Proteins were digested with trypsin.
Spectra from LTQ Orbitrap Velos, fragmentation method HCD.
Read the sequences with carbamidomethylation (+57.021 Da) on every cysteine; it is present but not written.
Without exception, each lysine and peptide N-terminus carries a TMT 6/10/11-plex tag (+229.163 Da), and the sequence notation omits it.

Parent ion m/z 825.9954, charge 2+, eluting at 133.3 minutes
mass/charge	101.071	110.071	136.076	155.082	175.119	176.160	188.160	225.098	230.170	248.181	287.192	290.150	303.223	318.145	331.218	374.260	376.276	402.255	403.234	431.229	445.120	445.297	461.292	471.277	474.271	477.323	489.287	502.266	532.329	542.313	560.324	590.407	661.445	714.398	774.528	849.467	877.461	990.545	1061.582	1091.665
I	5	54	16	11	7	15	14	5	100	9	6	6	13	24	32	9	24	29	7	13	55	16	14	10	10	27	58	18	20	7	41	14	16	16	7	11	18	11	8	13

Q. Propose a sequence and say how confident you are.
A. TASAPGYLAITK, probability 99%

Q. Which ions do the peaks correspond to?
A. 376.276 y1, 477.323 y2, 590.407 y3, 661.445 y4, 774.528 y5, 1091.665 y8, 331.218 b1, 402.255 b2, 489.287 b3, 560.324 b4, 714.398 b6, 877.461 b7, 990.545 b8, 1061.582 b9, 471.277 b3-H2O, 542.313 b4-H2O, 303.223 a1, 374.260 a2, 461.292 a3, 532.329 a4, 849.467 a7, 155.082 internal PG, 318.145 internal PGY, 431.229 internal PGYL, 502.266 internal PGYLA, 136.076 imm(Y), 230.170 cleaved tag

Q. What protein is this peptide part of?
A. Carboxypeptidase E (CPE, P16870), residues 422 to 433.